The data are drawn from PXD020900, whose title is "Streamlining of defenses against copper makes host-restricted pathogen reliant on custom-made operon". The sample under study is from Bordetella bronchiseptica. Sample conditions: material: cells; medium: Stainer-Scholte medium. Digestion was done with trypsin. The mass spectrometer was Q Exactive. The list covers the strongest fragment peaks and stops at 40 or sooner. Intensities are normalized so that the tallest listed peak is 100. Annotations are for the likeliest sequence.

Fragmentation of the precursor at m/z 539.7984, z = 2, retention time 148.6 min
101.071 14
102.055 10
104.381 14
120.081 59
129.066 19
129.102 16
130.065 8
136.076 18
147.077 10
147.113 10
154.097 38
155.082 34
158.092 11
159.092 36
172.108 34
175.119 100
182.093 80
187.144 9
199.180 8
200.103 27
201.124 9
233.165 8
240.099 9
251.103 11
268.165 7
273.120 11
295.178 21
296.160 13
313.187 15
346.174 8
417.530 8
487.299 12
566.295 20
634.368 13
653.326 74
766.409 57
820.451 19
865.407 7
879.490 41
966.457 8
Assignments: 175.119 y(1)+ +R, 566.295 y(4)+ +YLD, 653.326 y(5)+ +S, 766.409 y(6)+ +L, 879.490 y(7)+ +I, 200.103 b(2)+ +QA, 313.187 b(3)+ +I, 158.092 y(1)-NH3+, 273.120 y(2)-NH3+, 182.093 b(2)-H2O+, 295.178 b(3)-H2O+, 296.160 b(3)-NH3+, 101.071 a(1)+, 172.108 a(2)+, 201.124 internal LS, 251.103 internal SY, 136.076 Imm-Y
Best candidate: QAILSYLDR, 99%
Modified residues: none
Molecular formula: C48H79N13O15
Error: +0.4 ppm
Bonds covered: 5 of 8
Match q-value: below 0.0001
Protein match: Bifunctional protein PutA (L490_1821, A0ABR4RCS8)
Position in protein: 35-43
Neutral mass: 1077.582 Da
Stretches of unproven order: Q1-A2, Y6-D8